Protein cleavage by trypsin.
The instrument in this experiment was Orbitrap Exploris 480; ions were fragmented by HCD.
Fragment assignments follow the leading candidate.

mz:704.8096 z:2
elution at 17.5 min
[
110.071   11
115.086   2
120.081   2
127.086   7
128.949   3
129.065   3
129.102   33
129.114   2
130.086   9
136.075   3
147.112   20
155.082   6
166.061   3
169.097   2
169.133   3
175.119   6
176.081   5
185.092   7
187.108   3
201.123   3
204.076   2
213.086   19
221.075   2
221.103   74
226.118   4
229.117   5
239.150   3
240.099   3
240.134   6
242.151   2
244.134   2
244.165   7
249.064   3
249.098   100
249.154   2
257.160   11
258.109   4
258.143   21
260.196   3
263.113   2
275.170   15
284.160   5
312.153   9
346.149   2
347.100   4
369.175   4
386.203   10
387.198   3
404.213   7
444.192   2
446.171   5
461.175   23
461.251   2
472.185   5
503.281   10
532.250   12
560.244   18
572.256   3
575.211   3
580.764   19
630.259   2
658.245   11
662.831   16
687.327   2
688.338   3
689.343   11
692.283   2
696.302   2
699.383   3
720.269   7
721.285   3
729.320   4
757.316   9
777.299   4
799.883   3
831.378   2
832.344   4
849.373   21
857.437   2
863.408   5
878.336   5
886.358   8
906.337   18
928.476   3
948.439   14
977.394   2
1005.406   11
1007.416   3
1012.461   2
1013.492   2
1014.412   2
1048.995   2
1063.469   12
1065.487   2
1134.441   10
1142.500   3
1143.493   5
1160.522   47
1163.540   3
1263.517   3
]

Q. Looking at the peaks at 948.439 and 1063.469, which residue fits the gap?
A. The step is 115.030; aspartate (D) has residue mass 115.027 and matches it.

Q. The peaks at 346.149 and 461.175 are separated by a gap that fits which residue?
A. Measured gap 115.026 versus residue mass 115.027: a match to aspartate (D).

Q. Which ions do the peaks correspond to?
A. y1 +K (147.112); y2 +Q (275.170); y3 +E (404.213); y4 +V (503.281); y6 +GE (689.343); y7 +C(+57.02) (849.373); y8 +V (948.439); y9 +D (1063.469); y10 +P (1160.522); y10^2+ (580.764); b2 +(-17.03)-QH (249.098); b3 +P (346.149); b4 +D (461.175); b5 +V (560.244); b6 +C(+57.02) (720.269); b7 +G (777.299); b8 +E (906.337); b9 +V (1005.406); b10 +E (1134.441); y1-H2O (129.102); y1-NH3 (130.086); y2-H2O (257.160); y2-NH3 (258.143); y3-H2O (386.203); y7-NH3 (832.344); y10-H2O (1142.500); y10-NH3 (1143.493); y10-NH3^2+ (572.256); a2 (221.103); a5 (532.250); a6 (692.283); a8 (878.336); prec-NH3^2+ (696.302); int PD-CO (185.092); int EV-CO (201.123); int PD (213.086); int EV (229.117); int EQ-H2O (240.099); int EQ (258.109); int PDV (312.153); int C(+57.02)GE (347.100); int VC(+57.02)GE (446.171); int PDVC(+57.02) (472.185); int PDVC(+57.02)GE (658.245); Imm-H (110.071)

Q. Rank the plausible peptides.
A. (-17.03)-QHPDVC(+57.02)GEVEQK, probability 99%

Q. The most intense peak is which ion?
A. At m/z 249.098 the ion is b2, which denotes the first 2 residues (QH), charge 1+.

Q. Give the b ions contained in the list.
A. b2, b3, b4, b5, b6, b7, b8, b9 and b10.